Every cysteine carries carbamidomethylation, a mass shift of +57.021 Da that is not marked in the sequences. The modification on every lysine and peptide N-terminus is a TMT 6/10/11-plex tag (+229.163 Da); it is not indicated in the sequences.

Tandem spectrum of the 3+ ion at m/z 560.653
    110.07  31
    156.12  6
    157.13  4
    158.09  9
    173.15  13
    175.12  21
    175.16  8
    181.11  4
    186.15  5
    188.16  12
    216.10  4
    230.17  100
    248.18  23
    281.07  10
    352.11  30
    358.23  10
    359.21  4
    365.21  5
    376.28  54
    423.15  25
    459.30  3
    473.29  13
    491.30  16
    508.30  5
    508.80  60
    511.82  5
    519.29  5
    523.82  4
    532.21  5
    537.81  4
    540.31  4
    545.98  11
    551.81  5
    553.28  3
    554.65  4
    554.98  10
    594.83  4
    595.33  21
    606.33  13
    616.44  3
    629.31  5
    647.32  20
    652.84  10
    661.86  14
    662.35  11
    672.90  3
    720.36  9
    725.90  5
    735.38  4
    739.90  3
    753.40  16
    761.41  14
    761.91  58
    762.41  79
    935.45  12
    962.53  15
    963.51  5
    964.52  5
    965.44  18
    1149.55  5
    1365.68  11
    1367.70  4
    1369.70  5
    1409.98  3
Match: QKTEEDDK
ID confidence: secure
Modified residues: only the fixed ones
Calculated monoisotopic mass: 1678.9346 Da
Bonds covered: 5 of 7
From protein: Poly [ADP-ribose] polymerase (PARP1, A0A669EU31)
Protein positions: 220-227
Protein's organism: Oreochromis niloticus
Fragment ions:
    110.07  31 (?)
    156.12  6 (?)
    157.13  4 (?)
    158.09  9 (?)
    173.15  13 (?)
    175.12  21 (?)
    175.16  8 (?)
    181.11  4 (?)
    186.15  5 (?)
    188.16  12 (?)
    216.10  4 (?)
    230.17  100 (whole tag)
    248.18  23 (?)
    281.07  10 (?)
    352.11  30 (?)
    358.23  10 (b1)
    359.21  4 (?)
    365.21  5 (?)
    376.28  54 (y1)
    423.15  25 (?)
    459.30  3 (?)
    473.29  13 (b4 2+)
    491.30  16 (y2)
    508.30  5 (?)
    508.80  60 (?)
    511.82  5 (?)
    519.29  5 (?)
    523.82  4 (?)
    532.21  5 (?)
    537.81  4 (b5 2+)
    540.31  4 (?)
    545.98  11 (?)
    551.81  5 (?)
    553.28  3 (?)
    554.65  4 (prec-H2O 3+)
    554.98  10 (prec-NH3 3+)
    594.83  4 (?)
    595.33  21 (b6 2+)
    606.33  13 (y3)
    616.44  3 (?)
    629.31  5 (?)
    647.32  20 (?)
    652.84  10 (b7 2+)
    661.86  14 (?)
    662.35  11 (?)
    672.90  3 (?)
    720.36  9 (?)
    725.90  5 (?)
    735.38  4 (y4)
    739.90  3 (?)
    753.40  16 (?)
    761.41  14 (?)
    761.91  58 (?)
    762.41  79 (?)
    935.45  12 (?)
    962.53  15 (?)
    963.51  5 (?)
    964.52  5 (?)
    965.44  18 (?)
    1149.55  5 (?)
    1365.68  11 (?)
    1367.70  4 (?)
    1369.70  5 (?)
    1409.98  3 (?)

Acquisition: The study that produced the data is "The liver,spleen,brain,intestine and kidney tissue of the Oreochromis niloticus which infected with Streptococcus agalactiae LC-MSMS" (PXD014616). Material from Oreochromis niloticus niloticus was analysed. Tissue lysis in urea/SDS, reduction, alkylation, trypsin digestion, TMT labelling, pooling, high-pH reversed-phase fractionation, then nanoLC C18 with Q Exactive MS/MS (m/z 350-1300). Sample conditions: fraction: 5. Proteins were subjected to digestion with trypsin. Fragment spectra were generated by HCD and measured on Q Exactive.